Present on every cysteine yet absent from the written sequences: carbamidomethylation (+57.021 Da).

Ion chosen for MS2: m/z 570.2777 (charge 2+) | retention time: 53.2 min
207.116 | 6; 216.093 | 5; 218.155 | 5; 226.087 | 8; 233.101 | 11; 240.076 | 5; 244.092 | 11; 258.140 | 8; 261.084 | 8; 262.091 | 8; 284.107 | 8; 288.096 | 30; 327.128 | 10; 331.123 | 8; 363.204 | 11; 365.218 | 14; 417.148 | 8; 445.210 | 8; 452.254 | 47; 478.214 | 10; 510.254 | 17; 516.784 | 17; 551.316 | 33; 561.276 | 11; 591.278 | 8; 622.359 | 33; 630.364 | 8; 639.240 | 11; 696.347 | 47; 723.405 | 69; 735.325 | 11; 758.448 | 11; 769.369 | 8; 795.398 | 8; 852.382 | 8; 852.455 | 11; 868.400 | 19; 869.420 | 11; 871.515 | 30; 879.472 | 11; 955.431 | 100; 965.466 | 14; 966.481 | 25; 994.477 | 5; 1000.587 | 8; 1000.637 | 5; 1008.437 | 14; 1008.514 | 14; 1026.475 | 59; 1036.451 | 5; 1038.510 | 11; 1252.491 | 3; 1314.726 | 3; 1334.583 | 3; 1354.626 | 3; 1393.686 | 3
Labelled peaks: y3+ +FAK (365.218), y4+ +S (452.254), y5+ +V (551.316), y6+ +A (622.359), y7+ +T (723.405), y8+ +E (852.455), y9+ +N (966.481), b2+ +(+42.01)-MN (288.096), b3+ +E (417.148), p-H2O++ (561.276)
Top candidate: (+42.01)-MNETAVSFAK
Reliability: fairly high
Formula: C49H78N12O17S | Explained intensity: 32% | Residues the ladder does not order: F8-K10

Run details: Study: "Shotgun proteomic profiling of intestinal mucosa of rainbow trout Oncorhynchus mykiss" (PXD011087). Biological source: Oncorhynchus mykiss. Proteins were proteolysed with trypsin. The spectra were recorded on TripleTOF 5600.